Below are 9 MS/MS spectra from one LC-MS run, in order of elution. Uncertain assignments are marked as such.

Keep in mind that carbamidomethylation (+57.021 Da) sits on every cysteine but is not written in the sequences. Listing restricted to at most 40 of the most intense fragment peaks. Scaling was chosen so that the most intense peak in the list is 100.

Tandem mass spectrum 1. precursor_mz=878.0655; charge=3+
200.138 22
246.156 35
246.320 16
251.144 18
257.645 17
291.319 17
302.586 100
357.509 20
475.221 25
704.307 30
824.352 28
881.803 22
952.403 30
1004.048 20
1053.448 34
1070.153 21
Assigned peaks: y2 +AR = 246.156 | y5 +GGD = 475.221 | y8 +YAD = 824.352 | y10 +GA = 952.403 | y11 +T = 1053.448 | a2 = 200.138
Assignment: QVNGAGREQYTNGTTTGAYADGGDAR as its M+2 isotope
Posterior probability: 20%
Alternative assignments: QVN[Deamidated]GAGREQYTNGTTTGAYADGGDAR as its M+1 isotope (20%); QVNGAGREQYTN[Deamidated]GTTTGAYADGGDAR as its M+1 isotope (20%)
Deamidation and a 13C precursor both add about 1 Da.
Observed mass: 2631.175 Da (M+2 peak)

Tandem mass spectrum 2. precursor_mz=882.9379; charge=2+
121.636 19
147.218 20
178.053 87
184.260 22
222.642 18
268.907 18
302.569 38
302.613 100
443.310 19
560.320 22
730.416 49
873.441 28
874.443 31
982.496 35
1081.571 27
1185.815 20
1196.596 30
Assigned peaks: y7 = 730.416 | y9 +HD = 982.496 | y10 +V = 1081.571 | y11 +D = 1196.596 | parent-H2O++ = 873.441
Assignment: HTESIDVHDALGSNIR as its M+1 isotope
Posterior probability: 90%
Alternative assignments: -
Explained intensity: 29%
Observed mass: 1763.861 Da (M+1 peak)

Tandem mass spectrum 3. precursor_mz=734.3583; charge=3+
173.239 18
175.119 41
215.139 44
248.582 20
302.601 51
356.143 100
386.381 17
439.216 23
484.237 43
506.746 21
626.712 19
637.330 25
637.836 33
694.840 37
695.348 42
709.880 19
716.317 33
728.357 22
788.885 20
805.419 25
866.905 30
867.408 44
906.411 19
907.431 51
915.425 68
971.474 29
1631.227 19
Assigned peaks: y1 +R = 175.119 | y10++ = 637.330 | y11++ +D = 694.840 | y15++ = 866.905 | y16++ +P = 915.425 | y16-H2O++ = 906.411 | a2 = 215.139 | parent-NH3+++ = 728.357 | y10++ isotope = 637.836 | y15++ isotope = 867.408
Assignment: LEQPSAADDSVGMWERPRR as its M+1 isotope
Posterior probability: 90%
Alternative assignments: -
Explained intensity: 40%
Observed mass: 2200.053 Da (M+1 peak)

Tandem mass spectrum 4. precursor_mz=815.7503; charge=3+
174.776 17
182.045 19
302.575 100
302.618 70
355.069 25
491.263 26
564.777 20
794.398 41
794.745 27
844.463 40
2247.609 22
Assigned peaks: b7 = 844.463 | b8++ +H = 491.263 | b9++ +M[Oxidation] = 564.777
Assignment: IRELNAFHM[Oxidation]TENNNIVINSAK as its M+1 isotope
Posterior probability: 55%
Alternative assignments: -
Observed mass: 2444.229 Da (M+1 peak)

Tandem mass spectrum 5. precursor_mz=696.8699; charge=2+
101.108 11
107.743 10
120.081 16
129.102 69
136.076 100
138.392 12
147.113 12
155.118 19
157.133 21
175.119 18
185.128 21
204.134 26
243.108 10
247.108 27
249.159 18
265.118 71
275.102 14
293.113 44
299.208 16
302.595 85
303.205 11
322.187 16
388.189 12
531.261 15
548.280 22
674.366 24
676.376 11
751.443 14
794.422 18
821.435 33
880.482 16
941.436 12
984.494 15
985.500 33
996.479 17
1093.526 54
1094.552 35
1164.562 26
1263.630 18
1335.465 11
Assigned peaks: y1 +R = 175.119 | y2 +F = 322.187 | y4 +PE = 548.280 | y6 +FV = 794.422 | y8 +SD = 996.479 | y9 +P = 1093.526 | y10 +A = 1164.562 | y11 +V = 1263.630 | b3 +KVA = 299.208 | y4-NH3 = 531.261 | a1 = 101.108 | imm F = 120.081
Assignment: KVAPSDFVPEFR as its M+1 isotope
Posterior probability: 99%
Alternative assignments: -
Explained intensity: 24%
Observed mass: 1391.725 Da (M+1 peak)

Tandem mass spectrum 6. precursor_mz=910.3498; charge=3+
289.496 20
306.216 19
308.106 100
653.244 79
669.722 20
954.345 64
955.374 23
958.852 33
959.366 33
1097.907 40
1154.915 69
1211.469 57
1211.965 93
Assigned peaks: y5 = 653.244 | y7 +WD = 954.345 | y14++ = 958.852 | y16++ +YD = 1097.907 | y17++ +N = 1154.915 | y18++ +I = 1211.469 | b2 +FC = 308.106 | y18++ isotope = 1211.965
Assignment: FCINYDTNCRNW[Oxidation]DWDACSCR
Posterior probability: 35%
Alternative assignments: -
Observed mass: 2728.028 Da

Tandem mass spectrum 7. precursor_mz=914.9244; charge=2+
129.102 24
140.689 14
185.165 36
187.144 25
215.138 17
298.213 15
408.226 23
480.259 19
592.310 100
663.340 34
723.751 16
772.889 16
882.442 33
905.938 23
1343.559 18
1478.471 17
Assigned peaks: y4 = 408.226 | y6 +PS = 592.310 | y7 +A = 663.340 | y1-H2O = 129.102 | a2 = 185.165
Assignment: LVDGTSSDQDFAPSGFGK as its M+1 isotope
Posterior probability: 60%
Alternative assignments: -
Observed mass: 1827.834 Da (M+1 peak)

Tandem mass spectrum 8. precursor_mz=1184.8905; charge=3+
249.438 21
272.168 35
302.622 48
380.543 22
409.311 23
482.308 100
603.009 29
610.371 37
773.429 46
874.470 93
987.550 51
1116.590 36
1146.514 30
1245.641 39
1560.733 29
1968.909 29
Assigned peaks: y2 +PR = 272.168 | y4 +PL = 482.308 | y5 +Q = 610.371 | y6 +Y = 773.429 | y7 +T = 874.470 | y8 +I = 987.550 | y9 +E = 1116.590 | y10 +E = 1245.641 | y13 +DEA = 1560.733 | y19++ = 1146.514
Assignment: GANPSTAFQSALNPLNEDYDEAEEITYQPLPR as its M+2 isotope
Posterior probability: 40%
Alternative assignments: GANPSTAFQSALN[Deamidated]PLNEDYDEAEEITYQPLPR as its M+1 isotope (25%); GAN[Deamidated]PSTAFQSALNPLNEDYDEAEEITYQPLPR as its M+1 isotope (15%)
Deamidation and a 13C precursor both add about 1 Da.
Observed mass: 3551.650 Da (M+2 peak)

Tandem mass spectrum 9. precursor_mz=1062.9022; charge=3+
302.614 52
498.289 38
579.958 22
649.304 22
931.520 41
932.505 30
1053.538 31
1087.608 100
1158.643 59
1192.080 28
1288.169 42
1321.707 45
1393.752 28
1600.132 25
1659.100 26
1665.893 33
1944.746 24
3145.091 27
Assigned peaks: y9 = 931.520 | y11 +GV = 1087.608 | y12 +A = 1158.643 | y13 +Y = 1321.707 | y25++ = 1288.169 | b5 = 498.289 | b16 = 1665.893
Assignment: GVDILIGDVANRDDVLQAYAGVDTVISALGR as its M+1 isotope
Posterior probability: 60%
Alternative assignments: -
Observed mass: 3185.685 Da (M+1 peak)

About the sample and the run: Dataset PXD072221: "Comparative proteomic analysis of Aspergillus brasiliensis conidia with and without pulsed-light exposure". Sampled organism(s): Aspergillus brasiliensis CBS 101740. Sample details: strain: CBS 101740; material: conidia; treatment: untreated control; dose: 0 J/cm2. Protein digestion was performed with trypsin. Acquisition was done on Q Exactive HF.